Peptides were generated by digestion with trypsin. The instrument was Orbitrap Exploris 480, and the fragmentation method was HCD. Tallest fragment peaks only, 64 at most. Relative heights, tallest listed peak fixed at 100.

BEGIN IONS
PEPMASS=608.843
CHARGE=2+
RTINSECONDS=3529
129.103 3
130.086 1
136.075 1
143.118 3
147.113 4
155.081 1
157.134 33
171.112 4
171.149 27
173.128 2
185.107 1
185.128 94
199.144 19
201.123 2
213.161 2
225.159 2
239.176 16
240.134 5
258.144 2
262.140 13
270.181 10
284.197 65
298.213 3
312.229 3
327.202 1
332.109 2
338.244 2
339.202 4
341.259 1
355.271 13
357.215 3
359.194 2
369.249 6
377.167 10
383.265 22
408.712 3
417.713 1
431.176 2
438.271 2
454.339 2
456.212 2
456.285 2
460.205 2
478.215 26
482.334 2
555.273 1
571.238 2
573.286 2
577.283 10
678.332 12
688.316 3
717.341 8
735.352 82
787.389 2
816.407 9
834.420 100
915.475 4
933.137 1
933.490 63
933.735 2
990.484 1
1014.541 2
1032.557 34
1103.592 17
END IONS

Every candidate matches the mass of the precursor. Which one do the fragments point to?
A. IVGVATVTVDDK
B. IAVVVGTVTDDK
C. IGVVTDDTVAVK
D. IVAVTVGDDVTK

IAVVVGTVTDDK, listed as B. The number of matched b and y ions is 8 for A, 16 for B, 5 for C and 9 for D.

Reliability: confident
Fragment annotation: y1-H2O (129.103), y1-NH3 (130.086), internal-AV-CO (143.118), y1 (147.113), a2 (157.134), internal-AV (171.112), internal-VV-CO (171.149), internal-TV-CO (173.128), b2 (185.128), internal-VV (199.144), internal-TV (201.123), internal-VGT-H2O (240.134), internal-VGT (258.144), y2 (262.140), internal-AVV (270.181), b3 (284.197), internal-VVV (298.213), internal-TDD (332.109), a4 (355.271), internal-VVGT (357.215), internal-GTVT (359.194), internal-AVVV (369.249), y3 (377.167), b4 (383.265), y8-H2O(2+) (408.712), y8(2+) (417.713), internal-VTDD (431.176), a5 (454.339), y4-H2O (460.205), y4 (478.215), b5 (482.334), y5 (577.283), y6 (678.332), y7-H2O (717.341), y7 (735.352), y8-H2O (816.407), y8 (834.420), y9-H2O (915.475), y9 (933.490), y10-H2O (1014.541), y10 (1032.557), y11 (1103.592)